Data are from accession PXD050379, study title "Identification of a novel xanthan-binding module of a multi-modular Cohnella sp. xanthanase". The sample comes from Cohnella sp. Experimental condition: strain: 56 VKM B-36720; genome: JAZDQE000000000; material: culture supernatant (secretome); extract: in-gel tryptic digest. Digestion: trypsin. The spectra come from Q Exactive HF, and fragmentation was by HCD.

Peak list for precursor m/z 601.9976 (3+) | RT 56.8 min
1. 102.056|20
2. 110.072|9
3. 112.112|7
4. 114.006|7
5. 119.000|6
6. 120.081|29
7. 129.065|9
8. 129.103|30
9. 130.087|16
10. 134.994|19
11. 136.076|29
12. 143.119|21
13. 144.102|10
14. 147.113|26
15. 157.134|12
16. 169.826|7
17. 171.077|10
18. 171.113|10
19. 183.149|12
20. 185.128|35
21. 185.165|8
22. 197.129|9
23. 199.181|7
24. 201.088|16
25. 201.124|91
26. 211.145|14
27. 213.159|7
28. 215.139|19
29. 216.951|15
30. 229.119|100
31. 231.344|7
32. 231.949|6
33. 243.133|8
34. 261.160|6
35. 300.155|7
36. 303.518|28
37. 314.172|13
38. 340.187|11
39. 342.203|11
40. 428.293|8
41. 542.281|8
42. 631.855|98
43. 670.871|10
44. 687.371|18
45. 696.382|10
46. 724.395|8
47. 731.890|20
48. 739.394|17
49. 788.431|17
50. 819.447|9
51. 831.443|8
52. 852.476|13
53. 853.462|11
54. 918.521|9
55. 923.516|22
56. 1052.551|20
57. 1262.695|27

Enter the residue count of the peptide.
16 amino acid residues.

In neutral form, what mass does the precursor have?
It is 1802.971 Da, since (m/z − 1.00728) × 3 gives that value.

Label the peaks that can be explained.
147.113,y1 +K
739.394,y6
852.476,y7 +L
923.516,y8 +A
1052.551,y9 +E
1262.695,y11 +PL
631.855,y11++
696.382,y12++ +E
731.890,y13++ +A
788.431,y14++ +I
229.119,b2 +VE
342.203,b3 +I
542.281,b5 +AE
129.103,y1-H2O
130.087,y1-NH3
261.160,y4-H2O++
687.371,y12-H2O++
201.124,a2
157.134,int. IA-CO
183.149,int. PL-CO
185.128,int. IA
201.088,int. AE
211.145,int. PL
215.139,int. EI-CO
243.133,int. EI
314.172,int. EIA
340.187,int. EPL
102.056,imm. E
136.076,imm. Y

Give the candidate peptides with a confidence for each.
VEIAEPLEALAETYKK (prob. 99%)

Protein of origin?
ABC transporter substrate-binding protein (KB449_10490, A0ABT6TEX3, Cohnella hashimotonis), residues 48 to 63.

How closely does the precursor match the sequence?
By calculation the m/z is 601.9961, which means an error of +2.4 ppm.

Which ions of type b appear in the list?
b2, b3 and b5.